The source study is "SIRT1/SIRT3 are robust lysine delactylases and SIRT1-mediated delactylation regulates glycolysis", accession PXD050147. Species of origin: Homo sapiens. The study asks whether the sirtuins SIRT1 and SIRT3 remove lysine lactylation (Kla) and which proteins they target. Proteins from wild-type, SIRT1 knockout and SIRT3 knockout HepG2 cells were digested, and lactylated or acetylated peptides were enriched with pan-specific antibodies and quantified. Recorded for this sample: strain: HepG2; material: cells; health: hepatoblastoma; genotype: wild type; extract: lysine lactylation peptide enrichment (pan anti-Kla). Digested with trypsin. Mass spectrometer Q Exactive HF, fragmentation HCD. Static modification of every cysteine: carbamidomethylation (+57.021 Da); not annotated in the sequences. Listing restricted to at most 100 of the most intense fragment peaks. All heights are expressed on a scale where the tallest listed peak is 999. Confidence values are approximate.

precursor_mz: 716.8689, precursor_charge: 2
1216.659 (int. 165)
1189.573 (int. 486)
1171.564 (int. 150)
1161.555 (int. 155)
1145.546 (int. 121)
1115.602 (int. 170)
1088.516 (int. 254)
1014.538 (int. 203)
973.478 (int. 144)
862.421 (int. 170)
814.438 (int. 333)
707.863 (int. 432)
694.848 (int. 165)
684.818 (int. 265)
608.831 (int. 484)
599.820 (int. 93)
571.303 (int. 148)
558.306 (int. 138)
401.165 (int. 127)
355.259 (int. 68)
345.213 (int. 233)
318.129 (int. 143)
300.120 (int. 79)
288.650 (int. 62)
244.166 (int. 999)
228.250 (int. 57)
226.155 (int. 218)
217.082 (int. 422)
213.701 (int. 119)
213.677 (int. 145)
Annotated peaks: 244.17 [y2], 345.21 [y3], 571.30 [y5], 814.44 [y7], 1014.54 [y8], 1115.60 [y9], 558.31 [y9^2+], 1216.66 [y10], 608.83 [y10^2+], 217.08 [b2], 318.13 [b3], 862.42 [b7], 1088.52 [b9], 1189.57 [b10], 226.16 [y2-H2O], 599.82 [y10-H2O^2+], 300.12 [b3-H2O], 401.17 [b4-H2O], 1171.56 [b10-H2O], 707.86 [parent-H2O^2+]
Call: SETTK[Lactyl]SRPETPK - 90%
Modifications: lactylation on K5
Elemental formula: C59H101N17O24
Monoisotopic mass: 1431.7205 Da
Intensity explained: 81%
Bonds covered: 7 of 11
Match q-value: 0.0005
Taxon: Homo sapiens
Observed mass: 1431.723 Da
Residues whose order the peaks leave open: S1-E2, S6-R7, P8-E9, P11-K12